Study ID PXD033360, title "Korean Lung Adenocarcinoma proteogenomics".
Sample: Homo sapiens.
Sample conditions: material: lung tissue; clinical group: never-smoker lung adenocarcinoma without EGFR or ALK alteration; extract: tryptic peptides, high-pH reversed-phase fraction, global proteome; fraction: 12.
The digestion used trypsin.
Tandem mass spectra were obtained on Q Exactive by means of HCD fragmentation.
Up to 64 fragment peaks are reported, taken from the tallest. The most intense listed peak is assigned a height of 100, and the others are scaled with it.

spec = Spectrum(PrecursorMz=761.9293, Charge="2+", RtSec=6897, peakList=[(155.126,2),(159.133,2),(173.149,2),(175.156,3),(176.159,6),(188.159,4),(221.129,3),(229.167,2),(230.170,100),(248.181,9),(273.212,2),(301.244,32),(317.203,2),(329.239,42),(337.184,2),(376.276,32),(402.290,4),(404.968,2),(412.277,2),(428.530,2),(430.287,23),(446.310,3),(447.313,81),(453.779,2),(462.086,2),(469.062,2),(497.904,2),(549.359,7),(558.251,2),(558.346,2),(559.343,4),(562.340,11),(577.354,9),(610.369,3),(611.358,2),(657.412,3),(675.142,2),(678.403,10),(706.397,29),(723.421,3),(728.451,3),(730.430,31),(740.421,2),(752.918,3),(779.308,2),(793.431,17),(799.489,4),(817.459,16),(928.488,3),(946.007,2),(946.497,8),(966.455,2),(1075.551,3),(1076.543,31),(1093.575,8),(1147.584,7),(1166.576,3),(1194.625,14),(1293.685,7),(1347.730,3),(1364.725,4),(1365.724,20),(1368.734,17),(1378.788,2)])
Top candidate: (tmt)-VTFESPADAK(tmt) (99%)
Mods: a TMT 6/10/11-plex tag on the N-terminus and a TMT 6/10/11-plex tag on K10
Chemical formula: C63[13C]8H113N13[15N]2O21
Monoisotopic mass: 1521.8445 Da
Mass error: -0.3 ppm
Explained intensity: 79%
Backbone bonds with an ion: 8 of 9
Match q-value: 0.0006
Neutral mass: 1521.844 Da
Cleavage: one end was not made by the enzyme
Stretches of unproven order: P6-A7
Marked peaks: tag ion at 230.17 | a1+ at 301.24 | b1+ at 329.24 | y1+ at 376.28 | a2+ at 402.29 | b2-H2O+ at 412.28 | b2+ at 430.29 | y2+ at 447.31 | a3+ at 549.36 | b3-H2O+ at 559.34 | y3+ at 562.34 | b3+ at 577.35 | a4+ at 678.40 | b4+ at 706.40 | y5+ at 730.43 | p-H2O++ at 752.92 | b5+ at 793.43 | y6+ at 817.46 | y7-H2O+ at 928.49 | y7+ at 946.50 | b8+ at 1076.54 | y8+ at 1093.58 | b9+ at 1147.58 | y9+ at 1194.63